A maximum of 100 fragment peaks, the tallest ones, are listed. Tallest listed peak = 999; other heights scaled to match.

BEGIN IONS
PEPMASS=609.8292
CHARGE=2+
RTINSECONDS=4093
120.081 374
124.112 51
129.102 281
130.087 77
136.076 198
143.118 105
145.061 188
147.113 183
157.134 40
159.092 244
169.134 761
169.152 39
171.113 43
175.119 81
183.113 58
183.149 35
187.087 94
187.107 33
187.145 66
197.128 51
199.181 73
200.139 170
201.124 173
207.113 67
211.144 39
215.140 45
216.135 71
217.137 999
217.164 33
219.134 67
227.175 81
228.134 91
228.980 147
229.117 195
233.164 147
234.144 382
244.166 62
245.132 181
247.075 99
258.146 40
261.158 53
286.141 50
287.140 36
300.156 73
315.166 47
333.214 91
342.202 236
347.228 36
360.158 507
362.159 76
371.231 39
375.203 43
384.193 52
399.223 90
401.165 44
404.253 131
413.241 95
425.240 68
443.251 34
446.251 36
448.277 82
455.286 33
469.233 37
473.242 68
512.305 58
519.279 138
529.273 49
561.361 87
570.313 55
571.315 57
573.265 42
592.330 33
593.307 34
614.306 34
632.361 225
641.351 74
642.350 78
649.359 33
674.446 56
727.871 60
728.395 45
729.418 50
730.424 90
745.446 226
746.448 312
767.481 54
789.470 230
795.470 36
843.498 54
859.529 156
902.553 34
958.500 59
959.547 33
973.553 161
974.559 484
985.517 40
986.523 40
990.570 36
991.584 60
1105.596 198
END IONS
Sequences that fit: {"SGDGIDILTISK": 0.90}
Calculated monoisotopic mass: 1217.6503 Da | Explained intensity: 15% | Bond coverage: 9 of 11 | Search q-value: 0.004 | Measured neutral mass: 1217.644 Da
Fragment annotation: 129.102 [y1-H2O], 130.087 [y1-NH3], 145.061 [b2], 147.113 [y1], 216.135 [y2-H2O], 234.144 [y2], 347.228 [y3], 448.277 [y4], 561.361 [y5], 674.446 [y6], 789.470 [y7], 902.553 [y8], 985.517 [b10], 986.523 [b10 13C]

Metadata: The sample: organism: Metallosphaera javensis; material: whole cells; treatment: none (host monoculture). Digestion of the proteins employed trypsin. These are HCD spectra acquired on Orbitrap Exploris 480.